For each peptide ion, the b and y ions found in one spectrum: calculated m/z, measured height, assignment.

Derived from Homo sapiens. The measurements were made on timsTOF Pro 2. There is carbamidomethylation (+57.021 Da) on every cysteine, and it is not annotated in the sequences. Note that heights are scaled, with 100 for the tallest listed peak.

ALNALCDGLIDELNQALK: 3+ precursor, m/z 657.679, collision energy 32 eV
299.171 26 b3
331.234 36 y3
370.208 23 b4
459.293 15 y4
483.293 37 b5
522.290 8 y9^2
573.336 100 y5
607.343 27 y11^2
643.323 53 b6
686.420 54 y6
758.350 17 b7
801.414 41 y14^2
815.372 51 b8
815.462 70 y7
928.456 39 b9
930.489 77 y8
950.496 8 y17^2
1041.540 29 b10
1043.573 8 y9
1156.567 8 b11
1328.706 9 y12

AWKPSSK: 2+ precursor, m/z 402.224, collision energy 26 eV
234.145 75 y2
321.177 31 y3
418.230 100 y4
546.325 85 y5
732.404 97 y6

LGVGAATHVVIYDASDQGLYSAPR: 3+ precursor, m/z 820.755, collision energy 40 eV
270.181 29 b3
272.172 12 y2
297.156 26 y5^2
327.203 19 b4
343.209 77 y3
398.240 74 b5
403.730 35 b9^2
430.241 100 y4
446.238 38 y8^2
453.264 42 b10^2
469.277 13 b6
503.751 18 y9^2
509.806 22 b11^2
547.267 20 y10^2
593.304 38 y5
648.851 19 b13^2
684.370 31 b14^2
706.388 38 y6
707.383 19 b8
763.410 86 y7
785.399 14 b16^2
806.452 34 b9
849.428 14 b17^2
877.939 28 b18^2
891.468 37 y8
905.520 26 b10
1006.495 46 y9
1016.013 33 b20^2
1018.604 26 b11
1093.527 40 y10
1096.043 8 y21^2
1164.564 33 y11
1174.088 19 y23^2
1181.668 7 b12
1279.591 13 y12
1296.695 13 b13
1367.732 16 b14
1442.655 25 y13
1454.764 13 b15
1555.739 7 y14
1654.807 6 y15

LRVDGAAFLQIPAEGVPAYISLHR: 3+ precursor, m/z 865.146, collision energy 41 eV
342.195 23 b7^2
415.730 68 b8^2
425.262 8 y3
430.243 76 y7^2
472.272 46 b9^2
478.769 55 y8^2
484.288 29 b4
512.294 49 y4
536.301 7 b10^2
592.843 27 b11^2
612.346 35 b6
621.336 10 y11^2
625.378 7 y5
641.369 32 b12^2
683.383 55 b7
705.380 28 y13^2
761.922 21 y14^2
788.441 44 y6
830.452 49 b8
859.478 17 y7
867.981 19 b17^2
943.536 36 b9
956.531 60 y8
1055.576 16 y20^2
1055.600 10 y9
1071.595 57 b10
1112.621 28 y10
1141.631 14 b22^2
1184.679 100 b11
1240.674 7 y23^2
1241.664 18 y11
1312.701 27 y12
1409.754 43 y13
1522.838 49 y14
1637.901 8 b16

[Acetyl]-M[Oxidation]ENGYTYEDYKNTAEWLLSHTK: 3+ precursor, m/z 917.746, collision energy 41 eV
190.053 19 b1
385.219 15 y3
433.139 22 b3
442.753 29 y7^2
472.251 34 y4
490.160 88 b4
507.274 35 y8^2
542.793 100 y9^2
585.336 53 y5
593.317 16 y10^2
650.338 17 y11^2
653.224 31 b5
698.420 6 y6
714.386 15 y12^2
754.271 6 b6
795.917 55 y13^2
853.431 17 y14^2
884.499 17 y7
917.952 40 y15^2
999.484 48 y16^2
1013.541 23 y8
1050.008 7 y17^2
1084.579 20 y9
1131.539 30 y18^2
1160.050 14 y19^2
1185.626 17 y10
1217.072 16 y20^2
1281.593 32 y21^2
1299.669 20 y11
1427.764 16 y12
1590.828 29 y13

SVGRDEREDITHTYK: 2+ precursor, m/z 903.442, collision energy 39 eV
515.257 100 b5
762.414 32 y6
800.401 53 b7
1044.470 75 b9
1406.655 16 y11

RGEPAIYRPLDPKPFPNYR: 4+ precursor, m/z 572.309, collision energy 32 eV
338.182 26 y2
472.259 34 b8^2
520.785 26 b9^2
549.278 28 y4
624.346 8 b6
634.841 100 b11^2
672.359 31 y11^2
793.399 61 y6

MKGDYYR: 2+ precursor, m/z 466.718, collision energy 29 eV
175.119 2 y1
260.143 1 b2
317.164 2 b3
338.182 4 y2
432.191 1 b4
501.246 46 y3
595.254 1 b5
616.273 8 y4
673.294 100 y5
758.318 1 b6
801.389 15 y6

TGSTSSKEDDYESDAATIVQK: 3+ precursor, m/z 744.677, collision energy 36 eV
374.240 18 y3
588.372 79 y5
659.409 100 y6
932.505 32 y9
1008.412 30 b10
1065.987 84 y20^2

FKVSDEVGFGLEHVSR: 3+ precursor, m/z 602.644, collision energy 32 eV
262.151 20 y2
361.219 100 y3
472.751 32 y8^2
498.278 45 y4
501.262 10 y9^2
577.298 29 b5
627.321 22 y5
672.831 53 y12^2
716.347 50 y13^2
740.405 41 y6
797.426 62 y7
805.409 12 b7
829.928 24 y15^2
944.495 8 y8
1001.516 47 y9
1100.585 25 y10
1344.654 22 y12

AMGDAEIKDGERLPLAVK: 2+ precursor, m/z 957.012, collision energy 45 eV
246.181 77 y2
430.302 38 y4
527.355 50 y5
575.213 60 b6
688.297 30 b7
796.540 83 y7
931.419 51 b9
982.604 15 y9
1097.631 100 y10
1225.726 31 y11
1273.584 12 b12
1338.810 32 y12
1386.668 26 b13

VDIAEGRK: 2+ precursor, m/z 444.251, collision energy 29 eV
215.103 24 b2
328.187 42 b3
360.235 26 y3
399.224 22 b4
489.278 68 y4
560.315 97 y5
673.399 100 y6
788.426 10 y7

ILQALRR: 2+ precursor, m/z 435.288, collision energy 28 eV
227.175 69 b2
331.220 28 y2
355.234 77 b3
426.271 82 b4
444.304 12 y3
515.341 75 y4
643.400 100 y5
695.456 60 b6
756.484 30 y6